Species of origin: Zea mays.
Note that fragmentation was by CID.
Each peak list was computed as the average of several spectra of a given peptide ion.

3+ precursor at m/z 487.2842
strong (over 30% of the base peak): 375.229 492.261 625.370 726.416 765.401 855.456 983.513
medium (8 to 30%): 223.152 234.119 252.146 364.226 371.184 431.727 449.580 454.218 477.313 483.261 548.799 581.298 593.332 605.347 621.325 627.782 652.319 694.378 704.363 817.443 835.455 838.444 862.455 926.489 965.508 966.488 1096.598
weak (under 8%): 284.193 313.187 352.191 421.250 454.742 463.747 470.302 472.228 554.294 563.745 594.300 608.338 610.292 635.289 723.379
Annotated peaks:
375.23 → y3 +SIR
625.37 → y5 +HI
313.19 → y5^2
726.42 → y6 +T
855.46 → y7 +E
926.49 → y8 +A
463.75 → y8^2
983.51 → y9 +G
492.26 → y9^2
1096.60 → y10 +I
548.80 → y10^2
605.35 → y11^2 +L
449.58 → y12^3 +H
364.23 → b3 +LHL
477.31 → b4 +I
835.46 → b8
470.30 → y4-H2O
608.34 → y5-NH3
454.74 → y8-H2O^2
965.51 → y9-H2O
966.49 → y9-NH3
483.26 → y9-H2O^2
817.44 → b8-H2O
223.15 → a2
284.19 → int(LIG)
352.19 → int(THI)
371.18 → int(IGAE)
421.25 → int(HLIG)
Candidate sequences: {"LHLIGAETHISIR": "99%"}
Cleavages seen: 9 of 12
Taxon: Zea mays